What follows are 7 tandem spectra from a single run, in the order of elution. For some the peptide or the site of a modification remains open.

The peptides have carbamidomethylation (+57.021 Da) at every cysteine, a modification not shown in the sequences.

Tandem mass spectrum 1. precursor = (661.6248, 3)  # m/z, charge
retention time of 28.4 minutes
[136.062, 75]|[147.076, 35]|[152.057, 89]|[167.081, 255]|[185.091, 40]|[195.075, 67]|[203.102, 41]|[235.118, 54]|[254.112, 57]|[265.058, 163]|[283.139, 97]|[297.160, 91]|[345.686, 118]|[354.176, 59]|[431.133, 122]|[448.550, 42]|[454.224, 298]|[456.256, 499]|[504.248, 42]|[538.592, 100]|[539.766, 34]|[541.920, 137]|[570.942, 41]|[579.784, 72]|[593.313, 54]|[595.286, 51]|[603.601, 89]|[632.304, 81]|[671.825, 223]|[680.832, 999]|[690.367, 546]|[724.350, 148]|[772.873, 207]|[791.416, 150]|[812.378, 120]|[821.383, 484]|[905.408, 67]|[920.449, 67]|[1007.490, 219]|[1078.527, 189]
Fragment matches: 203.102 (y2), 456.256 (y4), 593.313 (y5), 297.160 (y5^2+), 690.367 (y6), 345.686 (y6^2+), 791.416 (y7), 920.449 (y8), 1007.490 (y9), 504.248 (y9^2+), 1078.527 (y10), 539.766 (y10^2+), 632.304 (y12^2+), 680.832 (y13^2+), 724.350 (y14^2+), 772.873 (y15^2+), 185.091 (y2-18), 595.286 (y11-17^2+), 671.825 (y13-18^2+), 254.112 (b3-98), 235.118 (int. PH), 265.058 (int. S[+79.9663]P), 283.139 (int. PGQ), 354.176 (int. PGQA)
Plausible peptides: {"SS[+79.9663]PSPSPGQASETPHPRPS": 0.65, "SSPS[+79.9663]PSPGQASETPHPRPS": 0.25, "S[+79.9663]SPSPSPGQASETPHPRPS": 0.10}
The peaks do not settle the modification site.
Protein: Sulfotransferase 2B1 (SULT2B1, O00204); Taxon: Homo sapiens

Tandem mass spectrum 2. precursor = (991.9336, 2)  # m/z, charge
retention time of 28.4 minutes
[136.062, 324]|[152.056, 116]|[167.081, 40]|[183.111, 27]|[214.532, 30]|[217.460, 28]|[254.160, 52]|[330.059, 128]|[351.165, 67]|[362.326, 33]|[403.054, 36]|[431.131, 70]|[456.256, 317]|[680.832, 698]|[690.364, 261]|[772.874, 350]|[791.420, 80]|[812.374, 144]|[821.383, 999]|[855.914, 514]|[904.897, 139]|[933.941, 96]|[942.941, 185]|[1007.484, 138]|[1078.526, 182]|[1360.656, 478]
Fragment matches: 456.256 (y4), 690.364 (y6), 791.420 (y7), 1007.484 (y9), 1078.526 (y10), 1360.656 (y13), 680.832 (y13^2+), 772.874 (y15^2+), 904.897 (y17^2+), 855.914 (y17-98^2+), 942.941 (precursor-98^2+), 254.160 (int. PR)
Plausible peptides: {"SSPS[+79.9663]PSPGQASETPHPRPS": 0.80, "SSPSPS[+79.9663]PGQASETPHPRPS": 0.05}
The peaks do not settle the modification site.
Protein: Sulfotransferase 2B1 (SULT2B1, O00204); Taxon: Homo sapiens

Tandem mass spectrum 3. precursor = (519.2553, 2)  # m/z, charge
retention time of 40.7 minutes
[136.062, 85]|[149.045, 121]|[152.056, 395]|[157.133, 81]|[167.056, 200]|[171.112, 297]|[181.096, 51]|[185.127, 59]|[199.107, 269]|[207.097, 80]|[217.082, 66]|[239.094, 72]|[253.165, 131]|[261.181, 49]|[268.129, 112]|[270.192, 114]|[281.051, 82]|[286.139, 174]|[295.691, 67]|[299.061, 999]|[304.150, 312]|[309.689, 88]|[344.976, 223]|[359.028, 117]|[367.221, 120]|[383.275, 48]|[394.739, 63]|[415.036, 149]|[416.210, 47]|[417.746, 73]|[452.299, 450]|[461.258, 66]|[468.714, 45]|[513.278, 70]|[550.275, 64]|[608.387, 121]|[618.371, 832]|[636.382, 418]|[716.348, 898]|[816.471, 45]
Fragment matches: 207.097 (y2), 304.150 (y3), 270.192 (b2), 383.275 (b3), 550.275 (b4), 416.210 (b7^2+), 286.139 (y3-18), 253.165 (b2-17), 452.299 (b4-98), 636.382 (b6-98), 716.348 (b6-18), 367.221 (b7-98^2+), 417.746 (b8-98^2+)
Plausible peptides: {"LRLS[+79.9663]PSPTS": 0.99}
Backbone bonds with an ion: 5 of 8; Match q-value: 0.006; Protein: Prelamin-A/C (LMNA, P02545); Taxon: Homo sapiens; Termini: one end was not made by the enzyme; Order taken from the database: L1-R2, P5-S6, T8-S9

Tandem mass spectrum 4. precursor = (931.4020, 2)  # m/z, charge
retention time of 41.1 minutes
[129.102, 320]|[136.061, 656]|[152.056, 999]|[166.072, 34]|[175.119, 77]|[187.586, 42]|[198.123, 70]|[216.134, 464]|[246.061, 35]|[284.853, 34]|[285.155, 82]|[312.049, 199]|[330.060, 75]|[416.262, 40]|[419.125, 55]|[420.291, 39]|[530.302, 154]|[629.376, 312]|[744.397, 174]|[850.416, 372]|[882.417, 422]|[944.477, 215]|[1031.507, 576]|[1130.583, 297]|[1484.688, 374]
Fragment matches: 175.119 (y1), 530.302 (y4), 629.376 (y5), 744.397 (y6), 944.477 (y8), 1031.507 (y9), 1130.583 (y10), 216.134 (b2), 198.123 (b2-18), 285.155 (b3-98), 882.417 (precursor-98^2+)
Plausible peptides: {"SKS[+79.9663]M[+15.9949]SDVSAEDVQNLR": 0.60, "SKSM[+15.9949]S[+79.9663]DVSAEDVQNLR": 0.30, "S[+79.9663]KSM[+15.9949]SDVSAEDVQNLR": 0.05}
The peaks do not settle the modification site.
Protein: LIM domain only protein 7 (LMO7, Q8WWI1); Taxon: Homo sapiens

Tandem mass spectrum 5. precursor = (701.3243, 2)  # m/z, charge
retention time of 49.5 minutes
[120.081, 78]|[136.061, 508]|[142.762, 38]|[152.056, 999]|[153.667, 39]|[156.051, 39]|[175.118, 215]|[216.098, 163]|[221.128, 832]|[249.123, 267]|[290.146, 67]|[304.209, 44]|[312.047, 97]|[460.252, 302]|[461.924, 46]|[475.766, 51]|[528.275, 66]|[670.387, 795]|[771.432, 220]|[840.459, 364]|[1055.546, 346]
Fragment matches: 175.118 (y1), 290.146 (y2), 460.252 (y4), 670.387 (y6), 771.432 (y7), 249.123 (b2), 840.459 (y8-98), 1055.546 (y10-98), 528.275 (y10-98^2+), 221.128 (a2), 216.098 (int. SQ), 120.081 (imm(F))
Plausible peptides: {"TFSQS[+79.9663]TPIGLDR": 0.85, "TFSQST[+79.9663]PIGLDR": 0.10}
The peaks do not settle the modification site.
Backbone bonds with an ion: 6 of 11; Protein: Spermatogenesis-associated protein 13 (SPATA13, Q96N96); Taxon: Homo sapiens; Termini: one end was not made by the enzyme; Order taken from the database: T1-F2, S3-S5, P7-I8, G9-L10

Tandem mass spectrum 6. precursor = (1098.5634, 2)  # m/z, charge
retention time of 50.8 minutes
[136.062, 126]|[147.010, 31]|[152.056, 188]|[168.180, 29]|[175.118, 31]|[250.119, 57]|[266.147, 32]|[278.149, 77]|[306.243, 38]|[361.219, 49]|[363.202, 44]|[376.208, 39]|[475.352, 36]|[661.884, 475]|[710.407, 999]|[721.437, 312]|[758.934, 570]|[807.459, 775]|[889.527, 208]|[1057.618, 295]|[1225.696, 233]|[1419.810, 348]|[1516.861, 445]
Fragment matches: 175.118 (y1), 721.437 (y7), 889.527 (y9), 1057.618 (y11), 1225.696 (y13), 661.884 (y14^2+), 1419.810 (y15), 710.407 (y15^2+), 1516.861 (y16), 758.934 (y16^2+), 807.459 (y17^2+), 363.202 (int. PPPA)
Plausible peptides: {"S[+79.9663]LNSTPPPPPAPAPAPPPALAR": 0.35, "SLNS[+79.9663]TPPPPPAPAPAPPPALAR": 0.30, "SLNST[+79.9663]PPPPPAPAPAPPPALAR": 0.25}
The peaks do not settle the modification site.
Protein: Epidermal growth factor receptor kinase substrate 8-like protein 1 (EPS8L1, Q8TE68); Taxon: Homo sapiens

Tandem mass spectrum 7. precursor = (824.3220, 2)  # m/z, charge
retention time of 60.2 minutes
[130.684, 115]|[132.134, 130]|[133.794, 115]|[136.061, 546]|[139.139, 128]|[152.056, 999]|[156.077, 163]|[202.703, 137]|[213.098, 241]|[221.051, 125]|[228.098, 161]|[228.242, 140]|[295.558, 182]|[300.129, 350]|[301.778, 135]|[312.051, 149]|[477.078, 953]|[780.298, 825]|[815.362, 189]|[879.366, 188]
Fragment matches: 156.077 (y1), 213.098 (y2), 300.129 (y3), 780.298 (y7), 879.366 (y8), 815.362 (y8-64), 228.098 (b3-98)
Plausible peptides: {"SAS[+79.9663]DNTLVAM[+15.9949]DFSGH": 0.35, "SASDNT[+79.9663]LVAM[+15.9949]DFSGH": 0.30, "S[+79.9663]ASDNTLVAM[+15.9949]DFSGH": 0.25}
The peaks do not settle the modification site.
Protein: Growth factor receptor-bound protein 7 (GRB7, Q14451); Taxon: Homo sapiens

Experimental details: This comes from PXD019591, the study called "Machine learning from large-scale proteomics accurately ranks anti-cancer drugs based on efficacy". Source species: Homo sapiens. Conditions of this sample: material: cancer cell line. Enzyme: trypsin. The peptides were measured on Q Exactive Plus.